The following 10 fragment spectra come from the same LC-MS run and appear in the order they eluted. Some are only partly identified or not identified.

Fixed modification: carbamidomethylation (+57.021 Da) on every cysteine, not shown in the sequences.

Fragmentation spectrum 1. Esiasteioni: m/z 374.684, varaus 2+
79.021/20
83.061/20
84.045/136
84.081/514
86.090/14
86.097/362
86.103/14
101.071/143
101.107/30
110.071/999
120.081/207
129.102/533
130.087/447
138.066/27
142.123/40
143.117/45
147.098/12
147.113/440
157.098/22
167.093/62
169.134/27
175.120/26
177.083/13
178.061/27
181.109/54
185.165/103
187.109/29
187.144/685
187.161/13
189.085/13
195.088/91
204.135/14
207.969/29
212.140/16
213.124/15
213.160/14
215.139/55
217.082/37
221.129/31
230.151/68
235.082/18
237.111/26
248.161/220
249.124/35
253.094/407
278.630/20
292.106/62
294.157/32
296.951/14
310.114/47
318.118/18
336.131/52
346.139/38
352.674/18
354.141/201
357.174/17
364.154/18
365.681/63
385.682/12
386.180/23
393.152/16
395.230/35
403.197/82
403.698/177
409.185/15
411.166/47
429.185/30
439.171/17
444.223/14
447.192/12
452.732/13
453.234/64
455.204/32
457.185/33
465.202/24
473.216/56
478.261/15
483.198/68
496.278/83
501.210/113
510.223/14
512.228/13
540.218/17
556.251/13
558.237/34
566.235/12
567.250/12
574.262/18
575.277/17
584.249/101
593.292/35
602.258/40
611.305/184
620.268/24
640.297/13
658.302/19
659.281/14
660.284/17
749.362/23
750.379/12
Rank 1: none found

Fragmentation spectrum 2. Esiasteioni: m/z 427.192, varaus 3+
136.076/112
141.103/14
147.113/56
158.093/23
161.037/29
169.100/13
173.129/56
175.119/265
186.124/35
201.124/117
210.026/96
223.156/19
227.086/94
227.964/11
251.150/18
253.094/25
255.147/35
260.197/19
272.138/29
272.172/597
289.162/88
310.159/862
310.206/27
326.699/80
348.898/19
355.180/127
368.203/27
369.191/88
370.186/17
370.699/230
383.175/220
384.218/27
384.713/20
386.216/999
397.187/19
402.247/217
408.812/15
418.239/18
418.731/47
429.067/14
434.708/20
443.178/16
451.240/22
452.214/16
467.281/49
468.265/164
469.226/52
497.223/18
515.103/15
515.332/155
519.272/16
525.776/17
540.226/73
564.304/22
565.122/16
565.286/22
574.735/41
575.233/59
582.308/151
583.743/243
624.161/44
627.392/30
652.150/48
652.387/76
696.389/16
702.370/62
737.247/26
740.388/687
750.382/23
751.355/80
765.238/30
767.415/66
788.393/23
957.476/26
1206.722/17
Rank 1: no reliable match

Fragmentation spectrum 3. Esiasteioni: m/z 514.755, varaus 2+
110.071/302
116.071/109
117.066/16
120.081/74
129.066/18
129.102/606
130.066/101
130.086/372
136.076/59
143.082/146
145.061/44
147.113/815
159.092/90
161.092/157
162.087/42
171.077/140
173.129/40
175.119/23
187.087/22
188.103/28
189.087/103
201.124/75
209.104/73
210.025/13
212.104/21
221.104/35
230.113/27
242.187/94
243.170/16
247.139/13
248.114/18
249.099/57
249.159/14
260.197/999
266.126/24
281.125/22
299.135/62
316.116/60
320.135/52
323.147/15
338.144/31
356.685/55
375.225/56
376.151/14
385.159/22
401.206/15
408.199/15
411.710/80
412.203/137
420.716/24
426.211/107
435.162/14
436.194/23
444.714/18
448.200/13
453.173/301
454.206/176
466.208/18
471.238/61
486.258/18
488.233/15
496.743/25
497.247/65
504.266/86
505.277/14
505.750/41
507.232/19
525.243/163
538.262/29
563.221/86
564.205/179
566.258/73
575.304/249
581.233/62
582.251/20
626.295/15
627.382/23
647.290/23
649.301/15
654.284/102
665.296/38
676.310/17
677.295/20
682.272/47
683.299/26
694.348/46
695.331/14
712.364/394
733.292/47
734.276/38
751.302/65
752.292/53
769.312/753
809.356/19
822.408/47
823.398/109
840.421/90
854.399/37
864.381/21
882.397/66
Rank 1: unknown

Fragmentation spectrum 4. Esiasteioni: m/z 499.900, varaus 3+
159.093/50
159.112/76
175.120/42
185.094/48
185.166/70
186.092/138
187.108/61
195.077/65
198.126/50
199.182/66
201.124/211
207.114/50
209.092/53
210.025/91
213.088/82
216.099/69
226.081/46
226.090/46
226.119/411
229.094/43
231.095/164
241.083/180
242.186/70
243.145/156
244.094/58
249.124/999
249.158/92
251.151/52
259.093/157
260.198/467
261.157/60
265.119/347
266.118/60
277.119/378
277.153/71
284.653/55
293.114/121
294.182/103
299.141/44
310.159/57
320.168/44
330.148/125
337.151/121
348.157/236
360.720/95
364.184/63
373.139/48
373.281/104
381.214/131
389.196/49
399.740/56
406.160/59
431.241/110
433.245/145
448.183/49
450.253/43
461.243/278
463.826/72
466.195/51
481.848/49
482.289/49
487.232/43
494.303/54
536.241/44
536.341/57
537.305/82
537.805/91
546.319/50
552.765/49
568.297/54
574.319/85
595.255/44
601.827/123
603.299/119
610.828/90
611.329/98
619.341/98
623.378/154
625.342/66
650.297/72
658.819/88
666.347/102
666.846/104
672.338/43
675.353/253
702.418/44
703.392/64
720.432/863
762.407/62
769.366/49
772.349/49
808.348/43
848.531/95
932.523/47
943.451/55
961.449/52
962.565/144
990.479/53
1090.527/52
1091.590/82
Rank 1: no reliable match
Several fragments fit a peptide of similar m/z: FEEENKPSYILK, charge 3, m/z 499.59; its peaks: y2 260.198, b2 277.119, y3 373.281, b3 406.160, y4 536.341, y5 623.378, y6 720.432, y8 962.565

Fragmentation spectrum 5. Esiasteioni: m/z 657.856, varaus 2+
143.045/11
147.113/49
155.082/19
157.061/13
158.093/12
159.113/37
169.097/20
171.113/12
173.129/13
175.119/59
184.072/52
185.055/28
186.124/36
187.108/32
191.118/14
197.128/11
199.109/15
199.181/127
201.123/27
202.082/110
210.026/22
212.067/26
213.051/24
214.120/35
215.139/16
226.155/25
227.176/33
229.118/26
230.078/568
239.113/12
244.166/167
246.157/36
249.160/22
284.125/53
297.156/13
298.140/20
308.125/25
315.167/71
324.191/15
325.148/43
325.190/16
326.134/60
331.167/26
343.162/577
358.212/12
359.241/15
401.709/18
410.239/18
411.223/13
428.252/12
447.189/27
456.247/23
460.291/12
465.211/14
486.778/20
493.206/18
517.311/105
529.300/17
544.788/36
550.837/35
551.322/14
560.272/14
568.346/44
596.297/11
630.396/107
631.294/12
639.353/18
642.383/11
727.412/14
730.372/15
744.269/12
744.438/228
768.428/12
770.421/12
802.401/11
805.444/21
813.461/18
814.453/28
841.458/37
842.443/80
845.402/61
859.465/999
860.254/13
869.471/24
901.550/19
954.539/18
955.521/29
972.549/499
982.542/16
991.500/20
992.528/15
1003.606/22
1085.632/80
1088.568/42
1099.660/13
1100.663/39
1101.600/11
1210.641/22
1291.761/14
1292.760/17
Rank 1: no peptide assigned
Several fragments fit a peptide of similar m/z: VSPEEHPVLLTEAPLNPK, charge 3, m/z 657.36; its peaks: y1 147.113, b2 187.108, y2 244.166, y3 358.212, y5 568.346, y7 768.428, y8 869.471, b10 1101.600, y12 1291.761

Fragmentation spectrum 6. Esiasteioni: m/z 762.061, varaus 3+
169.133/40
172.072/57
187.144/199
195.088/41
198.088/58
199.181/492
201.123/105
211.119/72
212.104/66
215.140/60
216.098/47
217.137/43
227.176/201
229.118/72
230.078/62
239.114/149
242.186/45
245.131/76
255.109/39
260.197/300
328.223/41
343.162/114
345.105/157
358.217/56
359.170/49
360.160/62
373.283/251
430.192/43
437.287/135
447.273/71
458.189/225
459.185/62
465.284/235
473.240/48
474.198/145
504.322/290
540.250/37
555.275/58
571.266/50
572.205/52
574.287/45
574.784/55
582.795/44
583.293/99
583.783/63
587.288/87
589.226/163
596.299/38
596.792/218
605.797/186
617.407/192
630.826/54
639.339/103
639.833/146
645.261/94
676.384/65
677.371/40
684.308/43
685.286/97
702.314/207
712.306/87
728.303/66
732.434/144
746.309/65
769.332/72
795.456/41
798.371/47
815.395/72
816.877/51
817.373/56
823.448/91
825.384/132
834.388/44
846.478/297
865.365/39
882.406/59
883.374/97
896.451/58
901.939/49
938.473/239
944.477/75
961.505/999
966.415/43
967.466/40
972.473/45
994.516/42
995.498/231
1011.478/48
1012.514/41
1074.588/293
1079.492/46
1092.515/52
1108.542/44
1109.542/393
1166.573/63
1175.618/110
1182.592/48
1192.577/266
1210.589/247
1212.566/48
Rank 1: unidentified

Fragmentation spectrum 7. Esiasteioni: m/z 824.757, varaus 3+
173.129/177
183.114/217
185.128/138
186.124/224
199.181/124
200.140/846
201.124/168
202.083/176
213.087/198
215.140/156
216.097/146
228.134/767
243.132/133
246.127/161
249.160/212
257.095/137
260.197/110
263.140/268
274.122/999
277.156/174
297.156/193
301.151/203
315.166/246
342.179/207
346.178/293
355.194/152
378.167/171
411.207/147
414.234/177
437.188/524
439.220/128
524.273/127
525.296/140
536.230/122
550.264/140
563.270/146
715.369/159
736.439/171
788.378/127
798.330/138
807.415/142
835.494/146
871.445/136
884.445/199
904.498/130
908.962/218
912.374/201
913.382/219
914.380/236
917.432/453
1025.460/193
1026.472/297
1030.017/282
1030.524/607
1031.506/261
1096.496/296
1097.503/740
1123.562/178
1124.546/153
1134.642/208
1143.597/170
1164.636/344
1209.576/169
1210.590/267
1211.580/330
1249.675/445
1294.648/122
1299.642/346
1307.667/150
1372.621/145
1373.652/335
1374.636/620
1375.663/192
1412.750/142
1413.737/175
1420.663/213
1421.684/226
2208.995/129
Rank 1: LSNVLEEQFLSNNIQHMSQLK
ID confidence: 90%
Alternatives: none in contention
Mods: none
Calculated mass: 2471.2479 Da
Stretches of unproven order: L1-S2, L5-E6, E7-L10, S11-I14, Q15-Q19, L20-K21
Fragment annotation:
ion	m/z
y2	260.197
y7	871.445
y11	1299.642
y15(2+)	908.962
y17(2+)	1030.017
b2	201.124
b3	315.166
b4	414.234
b2-H2O	183.114
b3-H2O	297.156
a2	173.129
y17(2+) M+1	1030.524
Likely interfering peptide: LCYIALNFDEEMK, charge 2, m/z 823.39; its peaks: b2 274.122, b3 437.188, y6 798.330, y7 912.374, y8 1025.460, y9 1096.496, y10 1209.576

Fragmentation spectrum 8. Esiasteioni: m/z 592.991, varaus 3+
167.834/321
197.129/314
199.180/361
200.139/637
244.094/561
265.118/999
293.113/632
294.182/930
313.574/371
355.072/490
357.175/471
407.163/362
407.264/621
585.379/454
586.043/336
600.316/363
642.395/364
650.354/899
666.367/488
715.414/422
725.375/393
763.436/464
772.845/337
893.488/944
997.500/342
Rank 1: KPLFVGENEIDQLFK
ID confidence: 90%
Alternatives: none in contention
Mods: none
Calculated mass: 1775.9458 Da
Stretches of unproven order: K1-V5, E7-E9, D11-Q12, F14-K15
Fragment annotation:
ion	m/z
y2	294.182
y3	407.264
y5	650.354
y6	763.436
b5	585.379
b6	642.395
b9-NH3	997.500
int NEI	357.175

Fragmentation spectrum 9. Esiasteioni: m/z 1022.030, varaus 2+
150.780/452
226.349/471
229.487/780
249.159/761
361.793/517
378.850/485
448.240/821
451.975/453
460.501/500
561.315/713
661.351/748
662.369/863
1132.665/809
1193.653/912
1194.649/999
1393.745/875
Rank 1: IYQNMSIYIENLISDVK
ID confidence: 90%
Alternatives: none in contention
Mods: none
Calculated mass: 2042.0394 Da
Stretches of unproven order: I1-M5, S6-I7, Y8-L12, S14-K17
Fragment annotation:
ion	m/z
y4	448.240
y5	561.315
y10	1193.653
y12	1393.745
a2	249.159
y10 M+1	1194.649

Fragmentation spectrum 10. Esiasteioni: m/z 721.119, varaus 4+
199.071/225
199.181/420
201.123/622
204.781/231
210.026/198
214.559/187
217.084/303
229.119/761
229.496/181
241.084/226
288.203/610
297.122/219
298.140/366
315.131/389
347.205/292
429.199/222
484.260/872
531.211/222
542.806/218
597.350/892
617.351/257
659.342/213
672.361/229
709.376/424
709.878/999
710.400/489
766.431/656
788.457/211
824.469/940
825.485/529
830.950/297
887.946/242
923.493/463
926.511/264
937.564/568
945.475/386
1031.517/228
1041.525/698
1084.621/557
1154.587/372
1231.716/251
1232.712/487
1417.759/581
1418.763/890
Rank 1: VEESGEHIILGTGELYLDCILHDLR
ID confidence: 90%
Alternatives: none in contention
Mods: only the fixed ones
Calculated mass: 2880.4328 Da
Stretches of unproven order: V1-E2, E3-L10, G11-L15, D18-D23, L24-R25
Fragment annotation:
ion	m/z
y2	288.203
y8	1041.525
y9	1154.587
y10(2+)	659.342
y15(2+)	887.946
b2	229.119
a2	201.123
Likely interfering peptide: VSEGQEIGEFFLNIIHTAR, charge 3, m/z 720.71; its peaks: y3 347.205, y5 597.350, y8 937.564, y12 1417.759

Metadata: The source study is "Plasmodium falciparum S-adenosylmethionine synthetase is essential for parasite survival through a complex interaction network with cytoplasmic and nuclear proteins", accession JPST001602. Conditions of this sample: organism: Plasmodium falciparum; strain: NF54; extract: streptavidin pull-down of biotinylated proteins; method: nanoLC-MS/MS Orbitrap Exploris 480 DDA positive mode. Enzyme used for proteolysis: trypsin. The peptide ions were fragmented by HCD.